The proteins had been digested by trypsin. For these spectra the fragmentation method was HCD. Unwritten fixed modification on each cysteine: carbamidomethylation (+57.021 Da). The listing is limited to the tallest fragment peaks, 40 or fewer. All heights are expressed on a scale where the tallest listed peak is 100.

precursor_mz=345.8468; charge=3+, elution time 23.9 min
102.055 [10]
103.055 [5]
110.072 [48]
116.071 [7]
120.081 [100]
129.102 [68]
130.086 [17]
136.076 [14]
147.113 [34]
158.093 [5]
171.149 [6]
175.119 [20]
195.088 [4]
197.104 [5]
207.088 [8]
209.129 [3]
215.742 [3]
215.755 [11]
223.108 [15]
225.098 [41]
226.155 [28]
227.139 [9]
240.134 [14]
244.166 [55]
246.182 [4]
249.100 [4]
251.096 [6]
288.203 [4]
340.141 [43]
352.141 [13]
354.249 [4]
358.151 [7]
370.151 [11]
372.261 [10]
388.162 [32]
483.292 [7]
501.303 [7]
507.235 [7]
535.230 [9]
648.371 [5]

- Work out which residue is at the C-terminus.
  K, that is, lysine.

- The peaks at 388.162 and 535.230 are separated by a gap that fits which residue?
  Between the peaks lies a gap of 147.068, matching phenylalanine (F), for which the residue mass is 147.068.

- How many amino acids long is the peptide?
  8 residues in total.

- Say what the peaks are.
  147.113 (y1), 244.166 (y2), 372.261 (y3), 501.303 (y4), 648.371 (y5), 225.098 (b2), 388.162 (b3), 535.230 (b4), 129.102 (y1-H2O), 130.086 (y1-NH3), 226.155 (y2-H2O), 227.139 (y2-NH3), 354.249 (y3-H2O), 483.292 (y4-H2O), 207.088 (b2-H2O), 370.151 (b3-H2O), 197.104 (a2), 507.235 (a4), 102.055 (immonium E), 110.072 (immonium H), 120.081 (immonium F), 136.076 (immonium Y)

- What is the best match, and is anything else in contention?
  HSYFEKPK, almost certain, 99%

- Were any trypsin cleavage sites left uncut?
  Zero.

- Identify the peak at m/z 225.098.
  The peak at m/z 225.098 is assigned to b2, which represents the first 2 residues (HS), charge 1+.

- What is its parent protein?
  Protein Red (IK, Q13123, Homo sapiens), residues 381 to 388.

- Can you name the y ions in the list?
  y1, y2, y3, y4 and y5.